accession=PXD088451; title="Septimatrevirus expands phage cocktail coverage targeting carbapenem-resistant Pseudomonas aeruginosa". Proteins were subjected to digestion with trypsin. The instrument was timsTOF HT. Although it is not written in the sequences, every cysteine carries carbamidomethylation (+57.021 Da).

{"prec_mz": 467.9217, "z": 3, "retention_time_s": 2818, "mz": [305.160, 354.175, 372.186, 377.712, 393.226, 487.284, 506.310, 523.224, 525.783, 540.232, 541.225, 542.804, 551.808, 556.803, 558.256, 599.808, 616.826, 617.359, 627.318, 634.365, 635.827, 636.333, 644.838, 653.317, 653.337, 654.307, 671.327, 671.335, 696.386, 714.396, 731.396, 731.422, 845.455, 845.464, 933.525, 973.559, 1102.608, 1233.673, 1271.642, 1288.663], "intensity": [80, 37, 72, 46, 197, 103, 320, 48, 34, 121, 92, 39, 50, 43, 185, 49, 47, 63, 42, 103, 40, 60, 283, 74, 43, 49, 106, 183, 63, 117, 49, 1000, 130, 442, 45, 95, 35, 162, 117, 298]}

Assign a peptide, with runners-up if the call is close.
LGEEKNPQLAFR
Conf.: confident, 99%

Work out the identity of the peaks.
- y2-NH3, 305.16
- int. EKN-H2O, 354.18
- int. EKN, 372.19
- y3, 393.23
- y8²⁺, 487.28
- y4, 506.31
- y9-H2O²⁺, 542.80
- y9²⁺, 551.81
- y5, 634.37
- y11-H2O²⁺, 635.83
- y11-H2O²⁺ M+1, 636.33
- y11²⁺, 644.84
- b6-NH3, 654.31
- b6, 671.34
- y6-NH3, 714.40
- y6, 731.42
- y7, 845.46
- y8, 973.56
- y9, 1102.61
- y11-NH3, 1271.64
- y11, 1288.66

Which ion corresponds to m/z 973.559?
Identity of m/z 973.559: y8 - the last 8 residues (KNPQLAFR), charge 1+.

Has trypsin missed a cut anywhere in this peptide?
1 left uncut: after K5.

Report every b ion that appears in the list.
b6.

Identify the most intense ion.
mz=731.422; ion=y6; description=the last 6 residues (PQLAFR), charge 1+